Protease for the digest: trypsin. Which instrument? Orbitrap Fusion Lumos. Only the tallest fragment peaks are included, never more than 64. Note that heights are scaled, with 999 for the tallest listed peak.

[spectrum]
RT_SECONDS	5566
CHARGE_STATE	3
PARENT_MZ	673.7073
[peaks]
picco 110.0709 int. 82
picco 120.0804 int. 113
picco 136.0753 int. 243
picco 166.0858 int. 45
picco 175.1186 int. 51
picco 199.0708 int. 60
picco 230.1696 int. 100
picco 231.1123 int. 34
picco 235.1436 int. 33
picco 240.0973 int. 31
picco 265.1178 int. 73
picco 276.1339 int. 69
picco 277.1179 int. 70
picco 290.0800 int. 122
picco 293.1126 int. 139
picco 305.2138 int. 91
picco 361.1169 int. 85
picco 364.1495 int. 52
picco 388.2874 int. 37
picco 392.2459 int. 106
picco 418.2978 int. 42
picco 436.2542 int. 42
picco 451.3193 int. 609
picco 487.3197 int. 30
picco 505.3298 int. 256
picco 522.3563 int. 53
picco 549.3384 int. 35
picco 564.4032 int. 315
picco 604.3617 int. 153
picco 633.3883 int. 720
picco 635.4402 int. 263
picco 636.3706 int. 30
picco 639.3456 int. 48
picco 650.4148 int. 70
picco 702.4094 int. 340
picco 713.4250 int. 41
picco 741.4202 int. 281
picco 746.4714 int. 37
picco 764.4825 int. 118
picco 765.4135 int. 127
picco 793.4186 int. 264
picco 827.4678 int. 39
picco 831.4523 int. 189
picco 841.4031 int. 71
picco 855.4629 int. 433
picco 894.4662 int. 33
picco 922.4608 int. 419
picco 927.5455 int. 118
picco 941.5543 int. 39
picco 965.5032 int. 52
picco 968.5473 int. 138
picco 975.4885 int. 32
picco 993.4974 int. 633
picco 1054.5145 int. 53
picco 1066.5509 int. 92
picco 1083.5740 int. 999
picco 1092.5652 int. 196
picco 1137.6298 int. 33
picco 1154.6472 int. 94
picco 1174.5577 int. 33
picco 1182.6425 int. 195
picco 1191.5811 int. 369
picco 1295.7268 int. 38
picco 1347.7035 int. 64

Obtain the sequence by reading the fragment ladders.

With a charge of 3+, the precursor at m/z 673.7073 amounts to 2018.100 Da as a neutral molecule.

y ions: C-terminus first, starting mass water plus a proton (19.018):
y1 451.3193: +432.3015 = K(+304.21)
y2 564.4032: +113.0839 = L/I
y3 635.4402: +71.0370 = A
y4 764.4825: +129.0423 = E
y5 927.5455: +163.0630 = Y
From the last y ion to the intact peptide (MH+): 1091.56 = a gap of unknown composition

b ions, from the N-terminus, starting at a proton (1.007):
b1 392.2459: +391.2386 = S with the terminal +304.21
b2 505.3298: +113.0839 = L/I
b3 633.3883: +128.0585 = Q
b4 793.4186: +160.0303 = C(+57.02)
b5 922.4608: +129.0422 = E
b6 993.4974: +71.0366 = A
b7 1092.5652: +99.0678 = V

Matched peptide: (+304.21)-SLQC(+57.02)EAVYEALK(+304.21). Calculated mass: 2018.100 Da. The masses do not tell L from I, so that choice is not read from the ladders.

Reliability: 99%
Identified fragments: 136.0753 -> Y immonium, 265.1178 -> internal-YE-CO, 290.0800 -> internal-C(+57.02)E, 293.1126 -> internal-YE, 305.2138 -> tag ion, 361.1169 -> internal-C(+57.02)EA, 364.1495 -> internal-YEA, 392.2459 -> b1+, 451.3193 -> y1+, 487.3197 -> b2-H2O+, 505.3298 -> b2+, 564.4032 -> y2+, 633.3883 -> b3+, 635.4402 -> y3+, 746.4714 -> y4-H2O+, 764.4825 -> y4+, 793.4186 -> b4+, 894.4662 -> a5+, 922.4608 -> b5+, 927.5455 -> y5+, 965.5032 -> a6+, 975.4885 -> b6-H2O+, 993.4974 -> b6+, 1092.5652 -> b7+